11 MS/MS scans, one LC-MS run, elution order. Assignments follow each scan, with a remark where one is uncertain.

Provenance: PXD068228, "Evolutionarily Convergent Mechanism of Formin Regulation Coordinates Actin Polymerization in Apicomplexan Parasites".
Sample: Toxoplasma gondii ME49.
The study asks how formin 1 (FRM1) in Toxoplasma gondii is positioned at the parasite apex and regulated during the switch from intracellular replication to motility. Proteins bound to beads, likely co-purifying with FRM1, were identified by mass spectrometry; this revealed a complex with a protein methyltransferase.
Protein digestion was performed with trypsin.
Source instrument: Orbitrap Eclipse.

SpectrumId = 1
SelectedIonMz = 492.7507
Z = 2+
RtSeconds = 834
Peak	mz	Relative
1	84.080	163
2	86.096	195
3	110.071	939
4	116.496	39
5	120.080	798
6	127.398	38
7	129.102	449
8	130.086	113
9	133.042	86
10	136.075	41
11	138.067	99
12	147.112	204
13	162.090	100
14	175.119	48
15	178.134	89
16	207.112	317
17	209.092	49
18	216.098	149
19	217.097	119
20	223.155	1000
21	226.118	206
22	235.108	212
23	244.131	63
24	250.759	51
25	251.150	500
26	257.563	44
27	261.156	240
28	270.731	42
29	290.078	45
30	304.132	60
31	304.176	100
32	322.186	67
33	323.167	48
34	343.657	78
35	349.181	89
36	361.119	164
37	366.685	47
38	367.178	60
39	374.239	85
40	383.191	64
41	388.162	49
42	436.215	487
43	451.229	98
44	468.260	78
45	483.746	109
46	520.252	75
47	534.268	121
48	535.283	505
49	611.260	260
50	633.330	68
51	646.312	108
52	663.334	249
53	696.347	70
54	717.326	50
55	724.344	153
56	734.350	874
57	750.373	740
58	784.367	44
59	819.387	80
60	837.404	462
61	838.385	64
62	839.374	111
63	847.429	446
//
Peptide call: HIAEC[Carbamidomethyl]LNK
Probability correct: 0.99
Other contenders: nothing close
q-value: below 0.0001; Residues whose order the peaks leave open: none
What each peak is: 147.112 (y1 +K), 261.156 (y2 +N), 374.239 (y3 +L), 534.268 (y4 +C[Carbamidomethyl]), 734.350 (y6 +AE), 847.429 (y7 +I), 251.150 (b2 +HI), 322.186 (b3 +A), 451.229 (b4 +E), 226.118 (b4(2+)), 611.260 (b5 +C[Carbamidomethyl]), 724.344 (b6 +L), 838.385 (b7 +N), 129.102 (y1-18), 130.086 (y1-17), 244.131 (y2-17), 717.326 (y6-17), 304.176 (b3-18), 223.155 (a2), 696.347 (a6), 483.746 (prec-18(2+)), 290.078 (internal EC[Carbamidomethyl]), 361.119 (internal AEC[Carbamidomethyl]), 388.162 (internal C[Carbamidomethyl]LN), 84.080 (immonium K-17), 86.096 (immonium L/I), 110.071 (immonium H), 133.042 (immonium C(cam))
Probable co-eluting peptide: FSSQVSSSR, 2+, precursor 492.74. Ions: 175.119 (y1), 235.108 (b2), 349.181 (y3), 436.215 (y4), 535.283 (y5), 750.373 (y7), 837.404 (y8)

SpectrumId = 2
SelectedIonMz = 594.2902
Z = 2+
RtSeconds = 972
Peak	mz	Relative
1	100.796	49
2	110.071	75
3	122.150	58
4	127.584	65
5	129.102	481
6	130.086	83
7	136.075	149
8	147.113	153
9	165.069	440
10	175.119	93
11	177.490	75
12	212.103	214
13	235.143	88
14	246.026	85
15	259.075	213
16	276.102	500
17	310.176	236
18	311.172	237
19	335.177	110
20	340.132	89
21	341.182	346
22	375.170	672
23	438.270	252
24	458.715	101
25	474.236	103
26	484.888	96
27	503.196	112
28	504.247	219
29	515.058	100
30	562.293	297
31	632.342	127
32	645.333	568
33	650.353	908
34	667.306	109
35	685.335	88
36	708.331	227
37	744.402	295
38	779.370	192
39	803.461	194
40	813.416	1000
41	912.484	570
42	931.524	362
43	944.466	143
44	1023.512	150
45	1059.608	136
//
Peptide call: M[Oxidation]QVYPDKYK
Probability correct: 0.99
Other contenders: nothing close
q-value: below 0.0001; Residues whose order the peaks leave open: M1-Q2, P5-D6
What each peak is: 147.113 (y1 +K), 310.176 (y2 +Y), 438.270 (y3 +K), 650.353 (y5 +PD), 813.416 (y6 +Y), 912.484 (y7 +V), 276.102 (b2 +M[Oxidation]Q), 375.170 (b3 +V), 129.102 (y1-18), 130.086 (y1-17), 632.342 (y5-18), 1023.512 (y8-17), 212.103 (b2-64), 259.075 (b2-17), 311.172 (b3-64), 474.236 (b4-64), 562.293 (prec-64(2+)), 341.182 (internal PDK), 504.247 (internal YPDK), 136.075 (immonium Y)

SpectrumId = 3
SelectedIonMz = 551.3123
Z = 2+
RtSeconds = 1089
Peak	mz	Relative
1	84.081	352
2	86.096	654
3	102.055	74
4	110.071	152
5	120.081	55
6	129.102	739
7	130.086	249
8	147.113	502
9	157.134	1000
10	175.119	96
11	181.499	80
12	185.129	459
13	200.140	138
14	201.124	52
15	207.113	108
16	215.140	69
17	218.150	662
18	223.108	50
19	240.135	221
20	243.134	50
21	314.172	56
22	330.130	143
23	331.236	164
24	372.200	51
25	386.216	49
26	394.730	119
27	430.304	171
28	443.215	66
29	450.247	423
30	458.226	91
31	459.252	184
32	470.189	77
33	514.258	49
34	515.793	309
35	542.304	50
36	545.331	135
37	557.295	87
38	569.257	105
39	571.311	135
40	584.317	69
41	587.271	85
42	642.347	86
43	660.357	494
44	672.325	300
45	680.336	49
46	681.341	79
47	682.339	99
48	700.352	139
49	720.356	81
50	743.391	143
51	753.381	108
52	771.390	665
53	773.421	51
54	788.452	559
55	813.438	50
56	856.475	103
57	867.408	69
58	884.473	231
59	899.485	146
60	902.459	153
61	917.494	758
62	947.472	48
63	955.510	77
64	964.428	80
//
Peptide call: ALEKDDVIAK
Probability correct: 0.99
Other contenders: nothing close
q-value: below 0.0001; Residues whose order the peaks leave open: none
What each peak is: 147.113 (y1 +K), 218.150 (y2 +A), 331.236 (y3 +I), 430.304 (y4 +V), 545.331 (y5 +D), 660.357 (y6 +D), 788.452 (y7 +K), 394.730 (y7(2+)), 917.494 (y8 +E), 459.252 (y8(2+)), 515.793 (y9(2+) +L), 185.129 (b2 +AL), 314.172 (b3 +E), 557.295 (b5 +KD), 672.325 (b6 +D), 771.390 (b7 +V), 884.473 (b8 +I), 955.510 (b9 +A), 129.102 (y1-18), 130.086 (y1-17), 200.140 (y2-18), 201.124 (y2-17), 642.347 (y6-18), 386.216 (y7-17(2+)), 899.485 (y8-18), 450.247 (y8-18(2+)), 753.381 (b7-18), 157.134 (a2), 743.391 (a7), 856.475 (a8), 542.304 (prec-18(2+)), 215.140 (internal LE-28), 243.134 (internal LE), 330.130 (internal DDV), 443.215 (internal DDVI), 458.226 (internal KDDV), 84.081 (immonium K-17), 86.096 (immonium L/I), 102.055 (immonium E)

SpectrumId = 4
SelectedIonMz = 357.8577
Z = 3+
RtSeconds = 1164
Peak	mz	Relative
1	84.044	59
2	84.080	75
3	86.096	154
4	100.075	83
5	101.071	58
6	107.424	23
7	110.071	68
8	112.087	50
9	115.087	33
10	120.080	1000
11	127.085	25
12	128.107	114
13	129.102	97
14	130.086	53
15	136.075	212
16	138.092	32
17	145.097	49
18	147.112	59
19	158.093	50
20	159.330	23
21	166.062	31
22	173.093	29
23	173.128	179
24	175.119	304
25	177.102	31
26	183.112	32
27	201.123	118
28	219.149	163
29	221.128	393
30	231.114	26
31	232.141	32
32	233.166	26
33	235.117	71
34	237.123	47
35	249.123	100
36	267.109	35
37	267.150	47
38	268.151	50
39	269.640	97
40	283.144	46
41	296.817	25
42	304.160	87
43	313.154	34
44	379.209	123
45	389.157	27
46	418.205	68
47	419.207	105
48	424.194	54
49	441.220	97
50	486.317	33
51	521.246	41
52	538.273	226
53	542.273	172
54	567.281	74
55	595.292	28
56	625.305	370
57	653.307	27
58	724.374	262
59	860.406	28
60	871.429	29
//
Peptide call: VTFVSPHER
Probability correct: 0.99
Other contenders: nothing close
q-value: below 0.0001; Residues whose order the peaks leave open: V1-T2
What each peak is: 175.119 (y1 +R), 304.160 (y2 +E), 441.220 (y3 +H), 538.273 (y4 +P), 269.640 (y4(2+)), 625.305 (y5 +S), 313.154 (y5(2+)), 724.374 (y6 +V), 201.123 (b2 +VT), 158.093 (y1-17), 424.194 (y3-17), 521.246 (y4-17), 183.112 (b2-18), 173.128 (a2), 221.128 (internal TF-28), 231.114 (internal TF-18), 235.117 (internal PH), 249.123 (internal TF), 267.109 (internal HE), 84.044 (immonium E-18), 110.071 (immonium H), 112.087 (immonium R-17), 120.080 (immonium F)

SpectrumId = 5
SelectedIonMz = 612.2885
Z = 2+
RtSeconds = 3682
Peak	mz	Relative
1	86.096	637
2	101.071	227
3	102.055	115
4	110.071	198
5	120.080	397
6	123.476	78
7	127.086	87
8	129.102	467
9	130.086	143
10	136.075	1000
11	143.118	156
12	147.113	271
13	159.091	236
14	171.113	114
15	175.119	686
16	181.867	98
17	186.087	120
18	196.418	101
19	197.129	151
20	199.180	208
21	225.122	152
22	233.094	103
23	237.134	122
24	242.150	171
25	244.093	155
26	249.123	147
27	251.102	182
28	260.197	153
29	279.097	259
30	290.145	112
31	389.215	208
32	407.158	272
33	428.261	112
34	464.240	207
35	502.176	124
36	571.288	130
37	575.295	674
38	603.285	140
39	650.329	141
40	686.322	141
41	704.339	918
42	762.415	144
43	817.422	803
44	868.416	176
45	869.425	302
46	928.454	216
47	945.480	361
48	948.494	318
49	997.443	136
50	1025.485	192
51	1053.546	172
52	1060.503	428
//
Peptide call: YDQLEWVDR
Probability correct: 0.99
Other contenders: nothing close
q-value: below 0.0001; Residues whose order the peaks leave open: none
What each peak is: 175.119 (y1 +R), 290.145 (y2 +D), 389.215 (y3 +V), 575.295 (y4 +W), 704.339 (y5 +E), 817.422 (y6 +L), 945.480 (y7 +Q), 1060.503 (y8 +D), 279.097 (b2 +YD), 407.158 (b3 +Q), 686.322 (y5-18), 928.454 (y7-17), 464.240 (y7-18(2+)), 251.102 (a2), 603.285 (prec-18(2+)), 242.150 (internal QL), 244.093 (internal DQ), 86.096 (immonium L/I), 101.071 (immonium Q), 102.055 (immonium E), 136.075 (immonium Y), 159.091 (immonium W)

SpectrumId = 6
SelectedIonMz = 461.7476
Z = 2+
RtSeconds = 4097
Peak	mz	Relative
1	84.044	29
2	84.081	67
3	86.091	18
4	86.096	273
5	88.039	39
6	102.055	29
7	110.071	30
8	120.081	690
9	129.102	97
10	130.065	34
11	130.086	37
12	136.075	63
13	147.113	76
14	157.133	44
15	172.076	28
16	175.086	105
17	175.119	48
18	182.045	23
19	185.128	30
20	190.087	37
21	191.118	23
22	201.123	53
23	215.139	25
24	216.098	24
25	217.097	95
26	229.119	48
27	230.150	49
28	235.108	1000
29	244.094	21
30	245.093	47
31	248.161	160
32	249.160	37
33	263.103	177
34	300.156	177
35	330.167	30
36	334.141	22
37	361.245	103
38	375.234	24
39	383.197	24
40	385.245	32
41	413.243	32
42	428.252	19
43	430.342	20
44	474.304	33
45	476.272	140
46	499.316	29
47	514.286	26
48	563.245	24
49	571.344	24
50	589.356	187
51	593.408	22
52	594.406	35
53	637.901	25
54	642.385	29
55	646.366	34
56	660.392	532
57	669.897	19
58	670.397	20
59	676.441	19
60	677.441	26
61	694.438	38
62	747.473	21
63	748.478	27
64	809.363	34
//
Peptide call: DFAIDLTK
Probability correct: 0.99
Other contenders: nothing close
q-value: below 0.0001; Residues whose order the peaks leave open: D1-F2
What each peak is: 147.113 (y1 +K), 248.161 (y2 +T), 361.245 (y3 +L), 476.272 (y4 +D), 589.356 (y5 +I), 660.392 (y6 +A), 263.103 (b2 +DF), 334.141 (b3 +A), 129.102 (y1-18), 130.086 (y1-17), 230.150 (y2-18), 571.344 (y5-18), 642.385 (y6-18), 245.093 (b2-18), 88.039 (a1), 235.108 (a2), 157.133 (internal AI-28), 185.128 (internal AI), 201.123 (internal ID-28), 215.139 (internal LT), 229.119 (internal ID), 300.156 (internal AID), 330.167 (internal DLT), 413.243 (internal AIDL), 84.081 (immonium K-17), 86.096 (immonium L/I), 120.081 (immonium F)

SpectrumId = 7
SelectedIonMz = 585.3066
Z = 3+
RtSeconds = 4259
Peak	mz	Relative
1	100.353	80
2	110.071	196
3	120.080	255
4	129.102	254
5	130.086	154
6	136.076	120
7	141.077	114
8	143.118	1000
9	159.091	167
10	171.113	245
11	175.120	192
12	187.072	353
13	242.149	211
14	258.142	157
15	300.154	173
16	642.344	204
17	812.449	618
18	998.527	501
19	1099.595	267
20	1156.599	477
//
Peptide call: AVGELQGTWGLC[Carbamidomethyl]VVHK
Probability correct: 0.90
Other contenders: nothing close
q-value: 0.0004; Residues whose order the peaks leave open: A1-V2, G3-Q6, G7-T8, G10-L11, C12-K16
What each peak is: 642.344 (y5), 812.449 (y7 +GL), 998.527 (y8 +W), 1156.599 (y10 +GT), 171.113 (b2 +AV), 129.102 (y1-18), 130.086 (y1-17), 143.118 (a2), 187.072 (internal GE), 242.149 (internal LQ), 110.071 (immonium H), 159.091 (immonium W)

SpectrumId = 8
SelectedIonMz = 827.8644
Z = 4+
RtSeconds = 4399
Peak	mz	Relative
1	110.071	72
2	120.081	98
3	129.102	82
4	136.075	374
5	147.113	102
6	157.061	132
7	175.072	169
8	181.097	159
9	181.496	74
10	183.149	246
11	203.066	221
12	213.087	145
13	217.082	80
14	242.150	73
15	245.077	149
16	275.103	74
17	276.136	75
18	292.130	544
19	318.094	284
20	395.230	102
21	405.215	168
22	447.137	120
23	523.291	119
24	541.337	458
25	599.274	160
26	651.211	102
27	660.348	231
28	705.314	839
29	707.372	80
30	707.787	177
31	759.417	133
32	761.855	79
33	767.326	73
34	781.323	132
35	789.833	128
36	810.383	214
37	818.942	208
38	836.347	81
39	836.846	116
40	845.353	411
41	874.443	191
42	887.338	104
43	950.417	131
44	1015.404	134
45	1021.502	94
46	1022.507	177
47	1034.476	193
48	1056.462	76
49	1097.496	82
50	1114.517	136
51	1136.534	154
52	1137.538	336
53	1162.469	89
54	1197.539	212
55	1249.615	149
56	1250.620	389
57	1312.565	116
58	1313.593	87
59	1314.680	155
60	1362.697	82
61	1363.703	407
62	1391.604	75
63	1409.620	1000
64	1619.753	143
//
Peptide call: SDDEETDEKHLDFQPLPDYC[Carbamidomethyl]DVHQFTK
Probability correct: 0.99
Other contenders: nothing close
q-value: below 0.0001; Residues whose order the peaks leave open: S1-D2, E5-D12, F25-T26
What each peak is: 147.113 (y1 +K), 395.230 (y3 +FT), 523.291 (y4 +Q), 660.348 (y5 +H), 759.417 (y6 +V), 874.443 (y7 +D), 1034.476 (y8 +C[Carbamidomethyl]), 1197.539 (y9 +Y), 599.274 (y9(2+)), 1312.565 (y10 +D), 1409.620 (y11 +P), 705.314 (y11(2+)), 761.855 (y12(2+) +L), 1619.753 (y13 +P), 810.383 (y13(2+)), 203.066 (b2 +SD), 318.094 (b3 +D), 447.137 (b4 +E), 707.787 (b12(2+)), 781.323 (b13(2+) +F), 845.353 (b14(2+) +Q), 950.417 (b16(2+) +PL), 1056.462 (b18(2+) +PD), 129.102 (y1-18), 1391.604 (y11-18), 836.347 (b14-18(2+)), 175.072 (a2), 213.087 (internal PD), 217.082 (internal TD), 245.077 (internal DE), 276.136 (internal FQ), 651.211 (internal PDYC[Carbamidomethyl]D), 110.071 (immonium H), 120.081 (immonium F), 136.075 (immonium Y), 836.846 (b14-18(2+) 13C)

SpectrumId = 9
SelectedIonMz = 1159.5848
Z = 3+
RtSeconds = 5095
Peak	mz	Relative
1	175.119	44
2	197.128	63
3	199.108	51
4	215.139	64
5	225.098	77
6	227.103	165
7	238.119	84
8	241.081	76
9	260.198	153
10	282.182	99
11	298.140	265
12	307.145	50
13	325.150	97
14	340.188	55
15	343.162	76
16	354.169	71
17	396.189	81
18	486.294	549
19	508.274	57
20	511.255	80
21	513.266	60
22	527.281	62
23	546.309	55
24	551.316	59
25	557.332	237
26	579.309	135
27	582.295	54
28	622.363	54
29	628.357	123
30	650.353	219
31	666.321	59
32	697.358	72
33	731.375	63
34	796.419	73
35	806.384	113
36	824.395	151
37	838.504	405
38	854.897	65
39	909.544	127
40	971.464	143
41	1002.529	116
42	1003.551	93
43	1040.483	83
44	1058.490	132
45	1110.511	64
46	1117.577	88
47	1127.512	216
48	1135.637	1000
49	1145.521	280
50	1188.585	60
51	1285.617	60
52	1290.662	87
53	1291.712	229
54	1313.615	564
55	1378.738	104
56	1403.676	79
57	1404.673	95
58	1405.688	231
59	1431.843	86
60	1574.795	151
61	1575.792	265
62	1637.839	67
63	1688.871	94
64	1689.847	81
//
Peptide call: HSPVASSSAFSSPAPSASALTSASGVPEAPLAAPELK
Probability correct: 0.90
Other contenders: nothing close
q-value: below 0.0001; Residues whose order the peaks leave open: H1-S2, P3-S7, S8-A9, P13-A14, P15-A23, G25-V26, P27-E28, P30-A32, P34-E35, L36-K37
What each peak is: 260.198 (y2 +LK), 486.294 (y4 +PE), 557.332 (y5 +A), 838.504 (y8 +PLA), 909.544 (y9 +A), 1135.637 (y11 +PE), 1291.712 (y13 +GV), 1378.738 (y14 +S), 225.098 (b2 +HS), 666.321 (b7), 824.395 (b9 +SA), 971.464 (b10 +F), 1058.490 (b11 +S), 1145.521 (b12 +S), 1313.615 (b14 +PA), 806.384 (b9-18), 1040.483 (b11-18), 1127.512 (b12-18), 854.897 (b19-18(2+)), 1285.617 (a14), 197.128 (internal PV), 199.108 (internal PE-28), 215.139 (internal LT), 227.103 (internal PE), 282.182 (internal APL), 298.140 (internal PEA), 340.188 (internal PEL), 343.162 (internal SSPA), 508.274 (internal PEAPL), 511.255 (internal PAPSAS), 527.281 (internal PSASAL)

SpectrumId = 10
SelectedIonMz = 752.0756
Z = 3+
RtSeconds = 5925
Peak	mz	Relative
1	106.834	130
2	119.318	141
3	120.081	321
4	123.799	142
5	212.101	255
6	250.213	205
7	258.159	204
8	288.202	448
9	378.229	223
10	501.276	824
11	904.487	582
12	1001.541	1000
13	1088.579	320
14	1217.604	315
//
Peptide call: ASAPSSLLASPALSPPQLYDLR
Probability correct: 0.60
Other contenders: nothing close
What each peak is: 288.202 (y2 +LR), 904.487 (y7), 1001.541 (y8 +P), 501.276 (y8(2+)), 1088.579 (y9 +S), 212.101 (b3-18)

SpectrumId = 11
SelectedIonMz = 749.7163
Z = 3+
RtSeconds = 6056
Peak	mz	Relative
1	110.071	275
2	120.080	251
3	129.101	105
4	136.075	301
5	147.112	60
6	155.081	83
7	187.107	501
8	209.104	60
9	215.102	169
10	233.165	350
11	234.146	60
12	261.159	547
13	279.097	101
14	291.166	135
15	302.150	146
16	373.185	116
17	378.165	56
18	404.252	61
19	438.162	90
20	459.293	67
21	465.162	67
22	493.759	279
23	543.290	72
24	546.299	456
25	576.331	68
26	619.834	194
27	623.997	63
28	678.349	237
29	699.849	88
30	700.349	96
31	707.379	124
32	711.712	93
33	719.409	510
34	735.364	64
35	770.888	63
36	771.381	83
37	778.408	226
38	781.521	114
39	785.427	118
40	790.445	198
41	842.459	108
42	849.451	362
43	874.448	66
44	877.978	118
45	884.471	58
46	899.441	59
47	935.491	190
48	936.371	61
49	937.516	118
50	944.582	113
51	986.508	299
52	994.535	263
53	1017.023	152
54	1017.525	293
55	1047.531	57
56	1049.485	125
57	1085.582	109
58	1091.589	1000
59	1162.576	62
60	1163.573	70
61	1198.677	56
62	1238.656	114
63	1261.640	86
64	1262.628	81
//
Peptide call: DVYDADKELLVHAAMTALGSK
Probability correct: 0.99
Other contenders: nothing close
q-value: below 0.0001; Residues whose order the peaks leave open: D1-V2, D6-L9, T16-A17
What each peak is: 147.112 (y1 +K), 234.146 (y2 +S), 291.166 (y3 +G), 404.252 (y4 +L), 576.331 (y6 +TA), 707.379 (y7 +M), 778.408 (y8 +A), 849.451 (y9 +A), 986.508 (y10 +H), 493.759 (y10(2+)), 1085.582 (y11 +V), 543.290 (y11(2+)), 1198.677 (y12 +L), 842.459 (y16(2+)), 877.978 (y17(2+) +A), 935.491 (y18(2+) +D), 623.997 (y18(3+)), 1017.023 (y19(2+) +Y), 678.349 (y19(3+)), 215.102 (b2 +DV), 378.165 (b3 +Y), 1049.485 (b9), 1162.576 (b10 +L), 1261.640 (b11 +V), 699.849 (b12(2+) +H), 735.364 (b13(2+) +A), 770.888 (b14(2+) +A), 129.101 (y1-18), 187.107 (a2), 465.162 (internal YDAD), 110.071 (immonium H), 136.075 (immonium Y), 700.349 (b12(2+) 13C), 1017.525 (y19(2+) 13C), 1163.573 (b10 13C)
Probable co-eluting peptide: IFFPGFAPYLQAK, 2+, precursor 749.91. Ions: 261.159 (b2), 459.293 (y4), 719.409 (y6), 790.445 (y7), 937.516 (y8), 994.535 (y9), 1091.589 (y10), 1238.656 (y11)